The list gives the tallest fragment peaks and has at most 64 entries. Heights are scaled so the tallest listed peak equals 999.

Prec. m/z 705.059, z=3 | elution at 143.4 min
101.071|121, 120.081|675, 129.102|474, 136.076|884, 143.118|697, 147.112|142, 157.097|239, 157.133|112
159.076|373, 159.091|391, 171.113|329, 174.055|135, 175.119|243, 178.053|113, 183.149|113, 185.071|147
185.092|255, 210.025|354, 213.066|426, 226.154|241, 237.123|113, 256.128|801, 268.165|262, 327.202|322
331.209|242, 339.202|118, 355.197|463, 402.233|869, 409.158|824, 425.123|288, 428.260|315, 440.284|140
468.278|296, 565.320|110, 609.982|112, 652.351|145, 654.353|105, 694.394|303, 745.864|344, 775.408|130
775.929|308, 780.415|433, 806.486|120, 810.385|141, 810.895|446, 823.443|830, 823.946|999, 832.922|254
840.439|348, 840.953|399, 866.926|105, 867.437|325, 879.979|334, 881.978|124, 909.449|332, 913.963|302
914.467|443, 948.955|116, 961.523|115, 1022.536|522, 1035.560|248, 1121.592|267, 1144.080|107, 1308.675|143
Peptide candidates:
1) SPAVLPLGAWVLEGASHPGVR	high, 99%
Chemical formula: C97H153N27O26 | Calculated mass: 2112.1480 Da | Share of listed intensity explained: 40% | Backbone bonds with an ion: 14 of 20 | Neutral mass: 2112.155 Da
Labelled peaks: {"y1": 175.119, "y3": 331.209, "y4": 428.260, "y5": 565.320, "y6": 652.351, "y8": 780.415, "y9": 909.449, "y10": 1022.536, "y11": 1121.592, "y12^2": 654.353, "y16^2": 823.443, "y17^2": 879.979, "b2": 185.092, "b3": 256.128, "b4": 355.197, "b5": 468.278, "b9": 806.486, "a2": 157.097, "a4": 327.202, "a5": 440.284, "PAV internal": 268.165, "PLGA internal": 339.202, "W immonium": 159.091, "y16^2 M+1": 823.946}

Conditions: Species sampled: Homo sapiens. Experimental condition: material: UPS1 protein standard spike-in; dose: 300 fmol UPS1; method: Q Exactive shotgun LC-MS/MS. Proteolytic enzyme: trypsin. Fragmentation: HCD.